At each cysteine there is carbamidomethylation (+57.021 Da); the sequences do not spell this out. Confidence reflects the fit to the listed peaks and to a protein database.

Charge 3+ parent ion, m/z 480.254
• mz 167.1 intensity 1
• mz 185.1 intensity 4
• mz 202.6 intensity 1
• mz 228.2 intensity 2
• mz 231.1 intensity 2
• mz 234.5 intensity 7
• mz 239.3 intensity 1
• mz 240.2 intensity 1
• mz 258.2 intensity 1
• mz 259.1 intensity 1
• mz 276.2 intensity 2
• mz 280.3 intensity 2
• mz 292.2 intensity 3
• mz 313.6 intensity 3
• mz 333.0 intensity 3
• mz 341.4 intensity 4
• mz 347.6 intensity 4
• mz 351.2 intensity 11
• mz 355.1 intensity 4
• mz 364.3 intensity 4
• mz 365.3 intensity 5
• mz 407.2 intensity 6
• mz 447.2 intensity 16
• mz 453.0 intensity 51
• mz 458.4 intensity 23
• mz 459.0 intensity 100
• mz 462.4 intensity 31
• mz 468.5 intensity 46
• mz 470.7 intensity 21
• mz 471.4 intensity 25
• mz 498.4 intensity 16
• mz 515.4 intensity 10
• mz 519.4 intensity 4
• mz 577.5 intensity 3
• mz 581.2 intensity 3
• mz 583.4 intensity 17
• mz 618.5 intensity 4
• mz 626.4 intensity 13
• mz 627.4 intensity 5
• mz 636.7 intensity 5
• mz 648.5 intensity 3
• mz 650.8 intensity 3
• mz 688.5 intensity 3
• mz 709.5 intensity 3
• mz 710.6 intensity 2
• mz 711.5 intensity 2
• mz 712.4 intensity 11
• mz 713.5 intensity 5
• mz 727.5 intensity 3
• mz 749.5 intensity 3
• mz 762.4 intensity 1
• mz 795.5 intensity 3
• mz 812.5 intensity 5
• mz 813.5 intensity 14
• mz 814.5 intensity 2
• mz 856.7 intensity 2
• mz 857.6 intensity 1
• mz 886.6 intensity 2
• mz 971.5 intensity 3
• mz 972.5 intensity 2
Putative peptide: R(+10)LAFQTEDM(ox)K(+8)R(+10)
Probability: 99%
PTMs: a heavy SILAC label on R1, oxidation on M9, a heavy SILAC label on K10 and a heavy SILAC label on R11
Elemental formula: C41[13C]18H99N9[15N]10O19S
Calculated mass: 1437.7393 Da
Share of listed intensity explained: 42%
Bonds covered: 7 of 10
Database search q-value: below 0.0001
Species: Staphylococcus aureus
Observed mass: 1437.740 Da
Assignments: [(468.5, "y3"), (583.4, "y4"), (292.2, "y4^2"), (712.4, "y5"), (813.5, "y6"), (407.2, "y6^2"), (471.4, "y7^2"), (280.3, "b2"), (351.2, "b3"), (498.4, "b4"), (626.4, "b5"), (727.5, "b6"), (364.3, "b6^2"), (856.7, "b7"), (971.5, "b8"), (795.5, "y6-H2O"), (462.4, "y7-H2O^2"), (709.5, "b6-H2O"), (627.4, "b5 isotope"), (713.5, "y5 isotope"), (814.5, "y6 isotope"), (857.6, "b7 isotope"), (972.5, "b8 isotope")]

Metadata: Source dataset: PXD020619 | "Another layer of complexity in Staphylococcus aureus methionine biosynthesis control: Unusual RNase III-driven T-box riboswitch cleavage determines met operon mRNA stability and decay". Sample origin: Staphylococcus aureus subsp. aureus str. Newman. Sample details: strain: Newman; material: cells; medium: chemically defined medium without methionine; treatment: methionine addition after methionine deprivation; dose: 10 mM methionine. Peptides were generated by digestion with trypsin. Fragment tolerance: 0.5 m/z.